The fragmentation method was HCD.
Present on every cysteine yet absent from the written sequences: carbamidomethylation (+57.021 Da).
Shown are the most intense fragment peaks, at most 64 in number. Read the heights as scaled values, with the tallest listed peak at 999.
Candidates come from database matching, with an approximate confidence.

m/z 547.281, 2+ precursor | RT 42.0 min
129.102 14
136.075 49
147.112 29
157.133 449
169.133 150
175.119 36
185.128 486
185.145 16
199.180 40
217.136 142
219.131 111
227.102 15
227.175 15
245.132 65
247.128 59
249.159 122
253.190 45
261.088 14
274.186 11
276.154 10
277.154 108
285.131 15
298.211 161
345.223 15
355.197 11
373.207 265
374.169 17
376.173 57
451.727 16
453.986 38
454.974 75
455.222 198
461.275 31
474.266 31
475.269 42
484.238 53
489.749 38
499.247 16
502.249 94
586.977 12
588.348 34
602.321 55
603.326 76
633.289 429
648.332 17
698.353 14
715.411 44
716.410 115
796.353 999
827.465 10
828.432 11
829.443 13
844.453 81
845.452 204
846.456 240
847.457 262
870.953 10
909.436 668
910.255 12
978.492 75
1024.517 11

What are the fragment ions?
y1+	147.112
y2+	276.154
y3+	373.207
y4+	502.249
y5+	633.289
y6+	796.353
y7+	909.436
y7++	455.222
b2+	185.128
b3+	298.211
b4+	461.275
y1-H2O+	129.102
y3-H2O+	355.197
y4-H2O+	484.238
a2+	157.133
int(LI-CO)	199.180
int(EP)	227.102
int(LI)	227.175
int(IY-CO)	249.159
int(ME)	261.088
int(IY)	277.154
imm Y	136.075

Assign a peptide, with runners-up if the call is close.
#1 ALIYMEPEK (99%)

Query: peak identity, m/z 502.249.
m/z 502.249 is assigned as y4+, that is, the last 4 residues (EPEK), charge 1+.

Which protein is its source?
Leucine--tRNA ligase, cytoplasmic (LARS1, Q9P2J5), residues 504 to 512.

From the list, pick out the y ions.
y1, y2, y3, y4, y5, y6 and y7.

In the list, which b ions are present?
b2, b3 and b4.